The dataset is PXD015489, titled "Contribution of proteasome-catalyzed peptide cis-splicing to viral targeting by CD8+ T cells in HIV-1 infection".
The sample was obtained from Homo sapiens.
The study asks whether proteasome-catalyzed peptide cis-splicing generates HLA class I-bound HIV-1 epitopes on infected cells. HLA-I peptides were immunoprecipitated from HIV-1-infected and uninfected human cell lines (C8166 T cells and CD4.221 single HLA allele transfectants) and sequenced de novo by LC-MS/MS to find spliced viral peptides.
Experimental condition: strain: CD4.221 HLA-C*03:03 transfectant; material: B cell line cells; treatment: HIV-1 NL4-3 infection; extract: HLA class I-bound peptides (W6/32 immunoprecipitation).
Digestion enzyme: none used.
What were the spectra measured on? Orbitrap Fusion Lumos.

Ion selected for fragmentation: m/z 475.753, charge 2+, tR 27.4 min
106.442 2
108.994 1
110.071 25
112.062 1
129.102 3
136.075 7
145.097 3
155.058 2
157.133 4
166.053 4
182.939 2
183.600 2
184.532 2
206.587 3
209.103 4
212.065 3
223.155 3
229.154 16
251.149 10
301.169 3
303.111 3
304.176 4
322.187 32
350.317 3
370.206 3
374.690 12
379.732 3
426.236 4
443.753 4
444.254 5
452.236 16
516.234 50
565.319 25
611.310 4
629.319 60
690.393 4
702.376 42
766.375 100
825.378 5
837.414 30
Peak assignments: {"y1 +M[Oxidation]": 166.053, "y2 +H": 303.111, "y4 +GR": 516.234, "y5 +L": 629.319, "y6 +H": 766.375, "y7 +A": 837.414, "b3 +LAH": 322.187, "y4-CH4SO": 452.236, "y5-CH4SO": 565.319, "y6-CH4SO": 702.376, "b3-H2O": 304.176, "a2": 157.133, "prec-CH4SO++": 443.753, "AH internal": 209.103, "HL-CO internal": 223.155, "HL internal": 251.149, "immonium H": 110.071}
What it could be:
1) LAHLGRHM[Oxidation]	confident, 99%
Modified residues: oxidation on M8
Calculated mass: 949.4916 Da